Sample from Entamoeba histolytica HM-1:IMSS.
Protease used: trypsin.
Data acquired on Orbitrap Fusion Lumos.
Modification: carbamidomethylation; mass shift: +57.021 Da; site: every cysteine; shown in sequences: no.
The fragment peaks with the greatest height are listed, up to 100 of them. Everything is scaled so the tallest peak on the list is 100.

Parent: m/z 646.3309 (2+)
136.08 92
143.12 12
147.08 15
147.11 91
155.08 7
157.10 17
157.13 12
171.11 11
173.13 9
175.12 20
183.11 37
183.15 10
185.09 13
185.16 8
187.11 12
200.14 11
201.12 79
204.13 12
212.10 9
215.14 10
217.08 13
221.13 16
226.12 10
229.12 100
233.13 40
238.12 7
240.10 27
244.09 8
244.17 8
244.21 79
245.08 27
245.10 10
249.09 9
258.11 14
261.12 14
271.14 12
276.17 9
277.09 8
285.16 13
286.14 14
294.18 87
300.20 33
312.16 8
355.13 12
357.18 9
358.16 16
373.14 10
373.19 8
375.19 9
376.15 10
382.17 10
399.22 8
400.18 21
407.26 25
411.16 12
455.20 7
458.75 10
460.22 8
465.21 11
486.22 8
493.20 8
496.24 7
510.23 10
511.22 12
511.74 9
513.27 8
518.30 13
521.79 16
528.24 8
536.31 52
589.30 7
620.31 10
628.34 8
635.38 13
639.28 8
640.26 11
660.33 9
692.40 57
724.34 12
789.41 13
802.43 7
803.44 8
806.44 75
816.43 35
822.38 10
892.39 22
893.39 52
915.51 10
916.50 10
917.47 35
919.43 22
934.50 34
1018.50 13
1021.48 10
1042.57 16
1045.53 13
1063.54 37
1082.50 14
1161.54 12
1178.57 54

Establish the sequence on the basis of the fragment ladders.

The precursor at m/z 646.3309 with charge 2+ has a neutral mass of 1290.647 Da.

The y-ion series, read from the C-terminus, with a start of 19.018 (water plus a proton):
y1 147.11: +128.09 = K
y2 294.18: +147.07 = F
y3 407.26: +113.08 = L/I
y4 536.31: +129.05 = E
y5 635.38: +99.07 = V
y6 692.40: +57.02 = G
y7 806.44: +114.04 = N
y8 934.50: +128.06 = Q
y9 1063.54: +129.04 = E
y10 1178.57: +115.03 = D
Last y ion to whole peptide (MH+): 113.08 = L/I

The b series is read from the N-terminus and starts from a proton (1.007):
b2 229.12: +228.11 = a gap (could be D + L/I, or E + V, or M + P, in either order)
b3 358.16: +129.04 = E
b4 486.22: +128.06 = Q

Assigned peptide LDEQNGVEIFK, theoretical mass 1290.646 Da. Caveat: nothing in these steps tells L from I.

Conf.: 0.99
Labelled peaks: [(147.11, "y1"), (294.18, "y2"), (407.26, "y3"), (536.31, "y4"), (635.38, "y5"), (692.40, "y6"), (806.44, "y7"), (934.50, "y8"), (1063.54, "y9"), (1178.57, "y10"), (229.12, "b2"), (358.16, "b3"), (486.22, "b4"), (276.17, "y2-18"), (518.30, "y4-18"), (789.41, "y7-17"), (917.47, "y8-17"), (458.75, "y8-18^2"), (1045.53, "y9-18"), (1161.54, "y10-17"), (639.28, "b6-18"), (640.26, "b6-17"), (201.12, "a2"), (157.10, "int(GV)"), (217.08, "int(DE-28)"), (240.10, "int(EQ-18)"), (245.08, "int(DE)"), (258.11, "int(EQ)"), (271.14, "int(NGV)"), (286.14, "int(GVE)"), (355.13, "int(DEQ-18)"), (373.14, "int(DEQ)"), (399.22, "int(GVEI)"), (400.18, "int(NGVE)")]